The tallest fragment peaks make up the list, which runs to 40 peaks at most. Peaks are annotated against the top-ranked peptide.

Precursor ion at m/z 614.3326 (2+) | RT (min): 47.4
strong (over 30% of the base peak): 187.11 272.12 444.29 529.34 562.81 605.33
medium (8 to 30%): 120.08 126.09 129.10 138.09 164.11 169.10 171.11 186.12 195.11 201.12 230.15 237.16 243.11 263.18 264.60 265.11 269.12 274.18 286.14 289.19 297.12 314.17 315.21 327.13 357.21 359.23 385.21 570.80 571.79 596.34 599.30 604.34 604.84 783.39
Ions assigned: 272.12 is b(3), 385.21 is b(4), 599.30 is b(6), 171.11 is y(2)-H2O, 129.10 is a(2), 357.21 is a(4), 605.33 is parent-H2O²⁺
Suggested sequence: VGDIVDVVANGAV
Estimated probability: 0.55
Precursor neutral mass: 1226.651 Da

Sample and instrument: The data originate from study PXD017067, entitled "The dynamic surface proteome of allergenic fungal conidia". Sample details: organism: Alternaria alternata; material: resting conidia. Digest: trypsin. Instrument of acquisition: Q Exactive.